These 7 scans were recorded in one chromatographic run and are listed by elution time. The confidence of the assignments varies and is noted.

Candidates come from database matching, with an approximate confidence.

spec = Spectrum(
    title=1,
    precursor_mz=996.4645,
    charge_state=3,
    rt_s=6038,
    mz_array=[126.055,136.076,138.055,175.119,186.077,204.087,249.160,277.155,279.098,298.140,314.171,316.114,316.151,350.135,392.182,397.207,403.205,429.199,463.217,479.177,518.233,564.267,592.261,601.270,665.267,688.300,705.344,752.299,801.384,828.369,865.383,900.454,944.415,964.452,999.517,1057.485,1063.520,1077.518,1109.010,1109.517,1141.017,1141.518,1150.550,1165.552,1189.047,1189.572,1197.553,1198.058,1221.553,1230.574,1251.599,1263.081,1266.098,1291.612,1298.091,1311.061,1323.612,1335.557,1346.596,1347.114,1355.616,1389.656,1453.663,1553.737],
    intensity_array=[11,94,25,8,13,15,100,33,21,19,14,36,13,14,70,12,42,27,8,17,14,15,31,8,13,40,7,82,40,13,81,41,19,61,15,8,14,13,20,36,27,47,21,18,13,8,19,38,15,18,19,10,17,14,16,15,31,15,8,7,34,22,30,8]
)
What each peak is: 175.119 y1+; 403.205 y3+; 518.233 y4+; 665.267 y5+; 752.299 y6+; 865.383 y7+; 964.452 y8+; 1063.520 y9+; 1150.550 y10+; 1251.599 y11+; 1453.663 y13+; 1347.114 y24++; 601.270 y5-CH4SO+; 688.300 y6-CH4SO+; 801.384 y7-CH4SO+; 900.454 y8-CH4SO+; 999.517 y9-CH4SO+; 1389.656 y13-CH4SO+; 314.171 int AEL; 316.114 int DAE; 429.199 int DAEL
Ranked matches: {"FFDAELSQMQTHVSDTSVVLSM[+15.9949]DNNR": 0.90}
Calculated monoisotopic mass: 2986.3437 Da; Mass error: +9.4 ppm; Organism: Homo sapiens; Residues whose order the peaks leave open: D3-V13, S14-D15

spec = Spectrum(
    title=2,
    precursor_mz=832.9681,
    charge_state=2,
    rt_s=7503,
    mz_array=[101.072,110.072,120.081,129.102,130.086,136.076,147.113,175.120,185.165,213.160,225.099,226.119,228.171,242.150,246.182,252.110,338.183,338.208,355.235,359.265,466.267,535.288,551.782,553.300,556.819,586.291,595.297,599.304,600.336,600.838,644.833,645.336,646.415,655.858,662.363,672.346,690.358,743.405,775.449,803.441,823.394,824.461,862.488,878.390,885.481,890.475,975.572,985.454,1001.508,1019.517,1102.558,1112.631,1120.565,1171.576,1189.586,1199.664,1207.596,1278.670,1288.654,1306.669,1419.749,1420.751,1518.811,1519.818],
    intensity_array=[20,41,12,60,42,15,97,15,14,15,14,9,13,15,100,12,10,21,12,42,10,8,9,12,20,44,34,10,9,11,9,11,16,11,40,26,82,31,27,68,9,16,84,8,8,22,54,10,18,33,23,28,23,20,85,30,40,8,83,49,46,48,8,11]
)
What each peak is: 147.113 y1+; 246.182 y2+; 359.265 y3+; 646.415 y6+; 862.488 y8+; 975.572 y9+; 1112.631 y10+; 556.819 y10++; 1199.664 y11+; 600.336 y11++; 338.208 b3+; 466.267 b4+; 553.300 b5+; 690.358 b6+; 803.441 b7+; 890.475 b8+; 1019.517 b9+; 1120.565 b10+; 1207.596 b11+; 1306.669 b12+; 1419.749 b13+; 1518.811 b14+; 129.102 y1-H2O+; 130.086 y1-NH3+; 228.171 y2-H2O+; 655.858 y12-NH3++; 535.288 b5-H2O+; 672.346 b6-H2O+; 1001.508 b9-H2O+; 1102.558 b10-H2O+; 551.782 b10-H2O++; 1189.586 b11-H2O+; 595.297 b11-H2O++; 1288.654 b12-H2O+; 644.833 b12-H2O++; 662.363 a6+; 775.449 a7+; 1278.670 a12+; 185.165 int VI-CO; 213.160 int VI; 225.099 int SH; 242.150 int LQ; 338.183 int SHI; 355.235 int LLQ; 101.072 immonium Q; 110.072 immonium H; 600.838 y11++ iso1; 645.336 b12-H2O++ iso1; 1420.751 b13+ iso1; 1519.818 b14+ iso1
Ranked matches: {"[-17.0265]-QLLQSHISETSVIVK": 0.99}
Calculated monoisotopic mass: 1663.9145 Da; Mass error: +4.3 ppm; Organism: Homo sapiens; Residues whose order the peaks leave open: Q1-L3

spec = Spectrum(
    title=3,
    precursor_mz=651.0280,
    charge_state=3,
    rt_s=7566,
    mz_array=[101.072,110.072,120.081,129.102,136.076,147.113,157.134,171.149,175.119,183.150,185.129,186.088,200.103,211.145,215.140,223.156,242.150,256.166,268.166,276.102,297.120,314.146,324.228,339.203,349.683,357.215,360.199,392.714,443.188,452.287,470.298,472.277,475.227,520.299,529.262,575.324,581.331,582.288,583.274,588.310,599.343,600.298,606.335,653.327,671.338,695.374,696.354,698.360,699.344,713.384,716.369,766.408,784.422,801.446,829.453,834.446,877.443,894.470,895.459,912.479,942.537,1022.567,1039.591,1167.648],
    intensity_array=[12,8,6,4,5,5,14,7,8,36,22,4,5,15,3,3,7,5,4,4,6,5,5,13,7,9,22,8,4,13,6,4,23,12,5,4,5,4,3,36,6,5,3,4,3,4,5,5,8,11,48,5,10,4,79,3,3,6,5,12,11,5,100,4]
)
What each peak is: 175.119 y1+; 360.199 y3+; 475.227 y4+; 588.310 y5+; 716.369 y6+; 829.453 y7+; 942.537 y8+; 1039.591 y9+; 520.299 y9++; 1167.648 y10+; 185.129 b2+; 256.166 b3+; 357.215 b4+; 470.298 b5+; 599.343 b6+; 713.384 b7+; 784.422 b8+; 912.479 b9+; 698.360 y6-H2O+; 699.344 y6-NH3+; 349.683 y6-H2O++; 1022.567 y9-NH3+; 575.324 y10-H2O++; 339.203 b4-H2O+; 452.287 b5-H2O+; 581.331 b6-H2O+; 695.374 b7-H2O+; 696.354 b7-NH3+; 766.408 b8-H2O+; 894.470 b9-H2O+; 895.459 b9-NH3+; 157.134 a2+; 183.150 int PI-CO; 186.088 int NA; 200.103 int AQ; 211.145 int PI; 215.140 int TI; 242.150 int LQ; 314.146 int NAQ; 324.228 int PIL; 443.188 int ENAQ; 101.072 immonium Q
Ranked matches: {"IAATIENAQPILQIDNAR": 0.99}
Calculated monoisotopic mass: 1950.0534 Da; Mass error: +4.5 ppm; Organism: Homo sapiens; Residues whose order the peaks leave open: I1-A2, N16-A17

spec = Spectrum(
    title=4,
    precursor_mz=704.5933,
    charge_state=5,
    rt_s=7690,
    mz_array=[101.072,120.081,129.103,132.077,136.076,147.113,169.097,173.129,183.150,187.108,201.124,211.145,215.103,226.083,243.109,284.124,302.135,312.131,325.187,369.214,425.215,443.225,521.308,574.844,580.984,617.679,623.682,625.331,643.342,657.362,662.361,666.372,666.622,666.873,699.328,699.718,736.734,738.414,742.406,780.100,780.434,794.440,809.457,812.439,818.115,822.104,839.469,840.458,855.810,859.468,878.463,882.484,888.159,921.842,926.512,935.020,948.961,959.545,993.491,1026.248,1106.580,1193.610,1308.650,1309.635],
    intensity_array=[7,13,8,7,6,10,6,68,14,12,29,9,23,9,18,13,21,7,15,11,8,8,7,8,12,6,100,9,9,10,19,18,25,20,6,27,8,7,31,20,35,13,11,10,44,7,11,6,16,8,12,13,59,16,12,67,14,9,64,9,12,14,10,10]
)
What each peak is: 147.113 y1+; 935.020 y15++; 623.682 y15+++; 699.718 y17+++; 742.406 y18+++; 780.100 y19+++; 818.115 y20+++; 855.810 y21+++; 888.159 y22+++; 921.842 y23+++; 959.545 y24+++; 1026.248 y26+++; 201.124 b2+; 443.225 b4+; 643.342 b6+; 129.103 y1-H2O+; 926.512 y15-NH3++; 425.215 b4-H2O+; 625.331 b6-H2O+; 738.414 b7-H2O+; 839.469 b8-H2O+; 173.129 a2+; 183.150 int PL-CO; 211.145 int PL; 243.109 int NQ; 325.187 int PLN; 101.072 immonium Q; 780.434 y19+++ iso1
Ranked matches: {"TVNQSLLTPLNLQIDPSIQRVRTEEREQIK": 0.90}
Calculated monoisotopic mass: 3517.9216 Da; Mass error: +2.4 ppm; Organism: Homo sapiens; Residues whose order the peaks leave open: T1-V2, N3-Q4, S5-L6, I14-D15, P16-I29

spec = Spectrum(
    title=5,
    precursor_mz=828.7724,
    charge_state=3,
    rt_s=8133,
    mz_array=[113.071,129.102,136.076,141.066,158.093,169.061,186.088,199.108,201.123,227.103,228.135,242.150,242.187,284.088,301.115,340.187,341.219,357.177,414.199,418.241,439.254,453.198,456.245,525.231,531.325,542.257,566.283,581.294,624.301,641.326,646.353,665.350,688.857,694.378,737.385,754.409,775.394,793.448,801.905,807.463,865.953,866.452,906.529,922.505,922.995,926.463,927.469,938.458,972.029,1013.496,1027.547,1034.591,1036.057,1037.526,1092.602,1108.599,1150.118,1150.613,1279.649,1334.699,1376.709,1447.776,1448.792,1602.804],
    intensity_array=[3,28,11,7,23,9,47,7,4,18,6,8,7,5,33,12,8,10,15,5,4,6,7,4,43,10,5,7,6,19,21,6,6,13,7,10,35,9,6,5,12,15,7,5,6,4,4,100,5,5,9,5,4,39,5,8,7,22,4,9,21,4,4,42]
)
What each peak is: 418.241 y4+; 531.325 y5+; 646.353 y6+; 775.394 y7+; 938.458 y8+; 1037.526 y9+; 1150.613 y10+; 1279.649 y11+; 1376.709 y12+; 688.857 y12++; 1602.804 y14+; 801.905 y14++; 865.953 y15++; 972.029 y17++; 1036.057 y18++; 1092.602 y19++; 1150.118 y20++; 186.088 b2+; 301.115 b3+; 414.199 b4+; 542.257 b5+; 641.326 b6+; 754.409 b7+; 1108.599 b10+; 1334.699 b12+; 1447.776 b13+; 1027.547 y18-NH3++; 169.061 b2-NH3+; 284.088 b3-NH3+; 525.231 b5-NH3+; 624.301 b6-NH3+; 737.385 b7-NH3+; 158.093 a2+; 199.108 int PE-CO; 227.103 int PE; 228.135 int QV; 242.150 int LQ; 242.187 int LK; 340.187 int PEL; 341.219 int LQV; 357.177 int DLQ; 439.254 int PELV; 453.198 int PEPE; 456.245 int DLQV; 566.283 int PEPEL; 665.350 int PEPELV; 136.076 immonium Y; 866.452 y15++ iso1; 1448.792 b13+ iso1
Ranked matches: {"NADLQVLKPEPELVYEDLRGSV": 0.99}
Calculated monoisotopic mass: 2483.2908 Da; Mass error: +1.9 ppm; Organism: Homo sapiens; Residues whose order the peaks leave open: N1-A2, P9-E10, R19-V22

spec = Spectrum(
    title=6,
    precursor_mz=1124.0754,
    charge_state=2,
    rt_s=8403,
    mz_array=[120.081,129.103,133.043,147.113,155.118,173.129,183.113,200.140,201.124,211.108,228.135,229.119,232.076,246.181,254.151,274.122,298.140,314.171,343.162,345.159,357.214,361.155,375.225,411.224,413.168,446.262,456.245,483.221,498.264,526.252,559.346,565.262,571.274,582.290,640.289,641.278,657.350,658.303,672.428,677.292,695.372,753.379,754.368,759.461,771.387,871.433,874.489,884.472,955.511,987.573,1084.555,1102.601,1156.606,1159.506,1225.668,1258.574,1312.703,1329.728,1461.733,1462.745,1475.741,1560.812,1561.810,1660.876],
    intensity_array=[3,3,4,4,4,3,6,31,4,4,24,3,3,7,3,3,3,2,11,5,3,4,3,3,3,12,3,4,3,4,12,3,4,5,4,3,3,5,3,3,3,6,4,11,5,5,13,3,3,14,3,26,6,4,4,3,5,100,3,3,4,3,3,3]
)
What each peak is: 147.113 y1+; 246.181 y2+; 375.225 y3+; 446.262 y4+; 559.346 y5+; 672.428 y6+; 759.461 y7+; 874.489 y8+; 987.573 y9+; 1102.601 y10+; 1329.728 y12+; 129.103 y1-H2O+; 357.214 y3-H2O+; 1312.703 y12-NH3+; 173.129 int LS-CO; 183.113 int LS-H2O; 200.140 int NL-CO; 201.124 int LS; 228.135 int NL; 229.119 int LD; 314.171 int IAE; 343.162 int NLD; 456.245 int NLDL
Ranked matches: {"ILSMDNSR[+0.9840]NLDLDSIIAEVK": 0.80}

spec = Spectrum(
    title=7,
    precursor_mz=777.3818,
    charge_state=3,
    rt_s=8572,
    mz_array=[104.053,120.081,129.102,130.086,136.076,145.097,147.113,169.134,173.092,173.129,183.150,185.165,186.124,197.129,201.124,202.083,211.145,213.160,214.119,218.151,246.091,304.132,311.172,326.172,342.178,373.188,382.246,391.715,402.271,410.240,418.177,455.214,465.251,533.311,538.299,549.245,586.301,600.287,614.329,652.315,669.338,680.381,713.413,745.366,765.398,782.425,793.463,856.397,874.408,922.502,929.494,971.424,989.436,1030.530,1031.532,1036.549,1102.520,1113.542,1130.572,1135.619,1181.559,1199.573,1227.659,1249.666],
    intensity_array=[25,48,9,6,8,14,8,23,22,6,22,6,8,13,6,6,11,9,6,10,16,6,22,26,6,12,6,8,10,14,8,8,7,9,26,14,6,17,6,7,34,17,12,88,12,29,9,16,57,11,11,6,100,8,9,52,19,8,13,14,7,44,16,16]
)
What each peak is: 549.245 y4+; 745.366 y6+; 373.188 y6++; 874.408 y7+; 989.436 y8+; 1102.520 y9+; 1199.573 y10+; 600.287 y10++; 197.129 b2+; 311.172 b3+; 410.240 b4+; 538.299 b5+; 669.338 b6+; 782.425 b7+; 929.494 b8+; 1130.572 b10+; 856.397 y7-H2O+; 971.424 y8-H2O+; 1181.559 y10-H2O+; 652.315 b6-NH3+; 765.398 b7-NH3+; 1113.542 b10-NH3+; 169.134 a2+; 382.246 a4+; 183.150 int PL-CO; 186.124 int VN-CO; 202.083 int SN; 211.145 int PL; 214.119 int VN; 326.172 int PLD; 342.178 int NVQ; 455.214 int PLDE; 104.053 immonium M; 120.081 immonium F
Ranked matches: {"PVNVQMLFSNPLDEPVRDC[+57.0215]V at M+1": 0.80, "PVNVQMLFSN[+0.9840]PLDEPVRDC[+57.0215]V": 0.05}
Organism: Homo sapiens

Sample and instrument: Species of origin: Homo sapiens. Sample details: material: stimulated saliva; extract: LysC and trypsin digest; method: nano-LC C18 reversed phase, Q Exactive HF, top12 DDA HCD. Fragmentation method: HCD.